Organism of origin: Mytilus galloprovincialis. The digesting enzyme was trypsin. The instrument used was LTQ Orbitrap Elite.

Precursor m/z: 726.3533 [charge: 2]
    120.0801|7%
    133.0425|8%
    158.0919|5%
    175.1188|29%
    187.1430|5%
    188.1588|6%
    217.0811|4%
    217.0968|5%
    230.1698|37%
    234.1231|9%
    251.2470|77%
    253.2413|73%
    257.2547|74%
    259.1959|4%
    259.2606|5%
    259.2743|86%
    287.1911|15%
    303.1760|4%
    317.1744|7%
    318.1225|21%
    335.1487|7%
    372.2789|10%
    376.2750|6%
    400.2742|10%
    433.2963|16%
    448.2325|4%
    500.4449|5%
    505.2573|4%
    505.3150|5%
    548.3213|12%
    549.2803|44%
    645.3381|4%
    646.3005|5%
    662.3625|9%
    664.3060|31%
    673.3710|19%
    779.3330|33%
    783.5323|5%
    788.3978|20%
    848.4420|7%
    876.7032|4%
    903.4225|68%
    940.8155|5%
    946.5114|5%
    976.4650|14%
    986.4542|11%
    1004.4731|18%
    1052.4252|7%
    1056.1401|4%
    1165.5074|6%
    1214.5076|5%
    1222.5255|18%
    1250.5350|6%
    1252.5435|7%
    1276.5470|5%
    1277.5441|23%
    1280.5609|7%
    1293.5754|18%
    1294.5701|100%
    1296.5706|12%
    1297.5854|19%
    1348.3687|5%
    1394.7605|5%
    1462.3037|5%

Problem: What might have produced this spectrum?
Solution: (+229.16)-GLGTDDDTLC(+57.02)R (99%)

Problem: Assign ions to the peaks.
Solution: 133.0425 = imm(C(cam)); 158.0919 = y1-NH3; 175.1188 = y1; 230.1698 = whole tag; 259.1959 = a1; 287.1911 = b1; 318.1225 = y2-NH3; 335.1487 = y2; 372.2789 = a2; 400.2742 = b2; 448.2325 = y3; 549.2803 = y4; 646.3005 = y5-H2O; 664.3060 = y5; 673.3710 = b5; 779.3330 = y6; 788.3978 = b6; 903.4225 = b7; 986.4542 = b8-H2O; 1004.4731 = b8; 1052.4252 = y9; 1165.5074 = y10

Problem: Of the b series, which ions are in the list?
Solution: b1, b2, b5, b6, b7 and b8.

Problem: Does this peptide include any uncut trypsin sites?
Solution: Count: 0.